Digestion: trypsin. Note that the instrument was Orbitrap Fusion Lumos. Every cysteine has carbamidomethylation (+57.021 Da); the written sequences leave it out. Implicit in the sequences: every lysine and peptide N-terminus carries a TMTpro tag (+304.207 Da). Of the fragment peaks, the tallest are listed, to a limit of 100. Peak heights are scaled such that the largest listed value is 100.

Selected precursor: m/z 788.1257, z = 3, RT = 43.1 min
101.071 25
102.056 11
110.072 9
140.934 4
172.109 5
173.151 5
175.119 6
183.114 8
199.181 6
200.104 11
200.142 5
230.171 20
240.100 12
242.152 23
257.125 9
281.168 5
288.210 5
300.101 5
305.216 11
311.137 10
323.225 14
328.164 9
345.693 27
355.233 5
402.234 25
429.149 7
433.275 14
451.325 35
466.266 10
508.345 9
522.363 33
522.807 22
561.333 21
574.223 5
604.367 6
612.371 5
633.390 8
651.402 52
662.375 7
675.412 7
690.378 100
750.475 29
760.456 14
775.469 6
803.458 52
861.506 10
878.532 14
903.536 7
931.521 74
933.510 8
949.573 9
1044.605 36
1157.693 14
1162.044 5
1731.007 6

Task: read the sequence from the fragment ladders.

The precursor is at m/z 788.1257, its charge is 3+, and its neutral mass is 2361.355 Da.

Starting from water plus a proton (19.018), the y series reads from the C-terminus:
y1 451.325: +432.307 = K(+304.21)
y2 522.363: +71.038 = A
y3 651.402: +129.039 = E
y4 750.475: +99.073 = V
y5 878.532: +128.057 = Q
y6 949.573: +71.041 = A
Beyond the last y ion, up to the whole peptide (MH+): 1412.79 = an unread stretch

With a proton (1.007) as the starting point, the b ladder from the N-terminus reads:
b1 433.275: +432.268 = Q with the terminal +304.21
b2 561.333: +128.058 = Q
b3 690.378: +129.045 = E
b4 803.458: +113.080 = L/I
b5 931.521: +128.063 = Q
b6 1044.605: +113.084 = L/I
b7 1157.693: +113.088 = L/I

From b 1157.693, y 949.573 and the neutral mass: 256.10 = maybe Q + Q

The steps fix QQELQLL(256.10 Da)AQVEAK, where a mass stands for residues that they leave open. L stands for leucine or isoleucine, which have the same mass.

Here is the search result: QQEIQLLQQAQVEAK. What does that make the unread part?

256.10 Da is QQ, whose residues add up to 256.117.
Whole peptide: calculated 2361.351 Da, measured 2361.355.

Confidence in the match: 99%
Assigned peaks:
690.378	b3
931.521	b5
803.458	b4
651.402	y3
1044.605	b6
451.325	y1
522.363	y2
750.475	y4
101.071	Imm-Q
242.152	IQ internal
561.333	b2
878.532	y5
433.275	b1
1157.693	b7
200.104	QA internal
102.056	Imm-E
305.216	whole tag
861.506	y5-NH3
328.164	QQA internal
257.125	QQ internal
949.573	y6
633.390	y3-H2O
662.375	a3
775.469	a4
172.109	QA-CO internal
355.233	IQL internal